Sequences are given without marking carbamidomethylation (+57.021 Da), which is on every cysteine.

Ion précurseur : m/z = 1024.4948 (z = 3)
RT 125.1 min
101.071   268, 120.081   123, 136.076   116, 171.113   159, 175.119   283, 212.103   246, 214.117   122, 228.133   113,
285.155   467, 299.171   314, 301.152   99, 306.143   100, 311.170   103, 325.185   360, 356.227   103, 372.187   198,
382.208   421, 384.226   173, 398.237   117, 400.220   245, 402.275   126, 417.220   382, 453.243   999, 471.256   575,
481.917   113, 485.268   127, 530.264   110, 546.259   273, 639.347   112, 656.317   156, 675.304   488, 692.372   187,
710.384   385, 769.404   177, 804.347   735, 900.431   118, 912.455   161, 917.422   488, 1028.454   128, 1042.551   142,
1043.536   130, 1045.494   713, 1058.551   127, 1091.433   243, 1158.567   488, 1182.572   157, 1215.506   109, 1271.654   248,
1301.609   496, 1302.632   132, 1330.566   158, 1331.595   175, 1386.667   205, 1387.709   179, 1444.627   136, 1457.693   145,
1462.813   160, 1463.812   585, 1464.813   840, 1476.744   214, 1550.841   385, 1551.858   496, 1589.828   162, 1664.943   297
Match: AVQTAPAAPMTAIDEM(+15.99)ADLLQLEEENQR
Estimated confidence: 60%
Close rivals: AVQTAPAAPM(+15.99)TAIDEMADLLQLEEENQR - 35%
Neutral mass: 3070.463 Da
Marked peaks for the first candidate: 101.07 (imm(Q)), 171.11 (b2), 175.12 (y1), 228.13 (internal VQ), 299.17 (b3), 301.15 (internal QTA), 311.17 (internal APAA), 382.21 (b4-H2O), 400.22 (b4), 417.22 (y3), 453.24 (b5-H2O), 471.26 (b5), 546.26 (y4), 639.35 (b7), 675.30 (y5), 692.37 (b8-H2O), 710.38 (b8), 804.35 (y6), 917.42 (y7), 1028.45 (y8-NH3), 1045.49 (y8), 1158.57 (y9), 1271.65 (y10), 1386.67 (y11)

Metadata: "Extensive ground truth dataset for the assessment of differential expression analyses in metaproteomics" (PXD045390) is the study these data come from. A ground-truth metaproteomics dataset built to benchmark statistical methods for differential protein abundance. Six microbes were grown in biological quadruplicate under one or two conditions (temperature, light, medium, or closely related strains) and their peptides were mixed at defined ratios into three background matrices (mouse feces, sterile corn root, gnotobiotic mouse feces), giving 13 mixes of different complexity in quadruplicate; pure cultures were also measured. enzyme=trypsin. The measurements used Orbitrap Exploris 480 as the mass spectrometer and HCD for fragmentation.